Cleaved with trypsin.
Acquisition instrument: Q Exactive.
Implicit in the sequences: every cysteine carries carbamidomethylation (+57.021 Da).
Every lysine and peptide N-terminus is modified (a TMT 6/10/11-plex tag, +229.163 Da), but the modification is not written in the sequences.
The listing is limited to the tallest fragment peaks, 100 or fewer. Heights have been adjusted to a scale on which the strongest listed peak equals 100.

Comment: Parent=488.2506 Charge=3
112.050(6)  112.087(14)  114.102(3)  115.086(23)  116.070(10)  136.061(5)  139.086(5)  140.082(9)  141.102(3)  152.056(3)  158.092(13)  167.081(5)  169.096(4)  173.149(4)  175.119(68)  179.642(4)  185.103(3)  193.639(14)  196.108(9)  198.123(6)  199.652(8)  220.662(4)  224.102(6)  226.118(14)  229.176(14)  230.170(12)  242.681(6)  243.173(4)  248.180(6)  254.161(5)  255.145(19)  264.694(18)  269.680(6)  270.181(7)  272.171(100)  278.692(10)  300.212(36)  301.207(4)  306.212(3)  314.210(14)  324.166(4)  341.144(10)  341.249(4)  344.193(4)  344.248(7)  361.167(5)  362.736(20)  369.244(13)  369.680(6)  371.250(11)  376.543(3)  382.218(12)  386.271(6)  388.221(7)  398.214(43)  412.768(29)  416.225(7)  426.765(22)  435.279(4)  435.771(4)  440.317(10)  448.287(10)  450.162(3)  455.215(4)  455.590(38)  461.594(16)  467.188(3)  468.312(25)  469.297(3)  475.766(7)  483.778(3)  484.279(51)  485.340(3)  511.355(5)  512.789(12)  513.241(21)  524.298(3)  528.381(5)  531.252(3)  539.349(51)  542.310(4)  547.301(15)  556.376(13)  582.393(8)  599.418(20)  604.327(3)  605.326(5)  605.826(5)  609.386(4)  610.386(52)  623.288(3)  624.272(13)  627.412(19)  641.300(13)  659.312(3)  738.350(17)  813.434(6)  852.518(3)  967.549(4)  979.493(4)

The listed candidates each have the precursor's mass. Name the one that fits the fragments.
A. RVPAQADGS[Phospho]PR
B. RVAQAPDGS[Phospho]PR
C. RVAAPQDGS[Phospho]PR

It is C, RVAAPQDGS[Phospho]PR.

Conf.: high, 99%
Ion assignments: y2 = 272.171, y1 = 175.119, b4-17 = 610.386, b7(2+) = 484.279, b3-17 = 539.349, y4-98 = 398.214, prec-98(3+) = 455.590, b2-17 = 468.312, b6(2+) = 426.765, y5-98 = 513.241, a4 = 599.418, b5(2+) = 362.736, b4 = 627.412, y2-17 = 255.145, y7-98 = 738.350, b9-98(2+) = 547.301, internal-PQ = 226.118, b1(2+) = 193.639, b4(2+) = 314.210, imm(R-17) = 112.087, b3 = 556.376, y1-17 = 158.092, y6-98 = 641.300, b8(2+) = 512.789, whole tag = 230.170, internal-PQD = 341.144, b3(2+) = 278.692, b7-17(2+) = 475.766, b3-17(2+) = 270.181, internal-PQ-28 = 198.123, b1 = 386.271, y7-98(2+) = 369.680, a3 = 528.381, y2-18 = 254.161, internal-AP = 169.096, b7 = 967.549, y10-98 = 979.493, b2(2+) = 243.173, b2 = 485.340, internal-AP-28 = 141.102, b6 = 852.518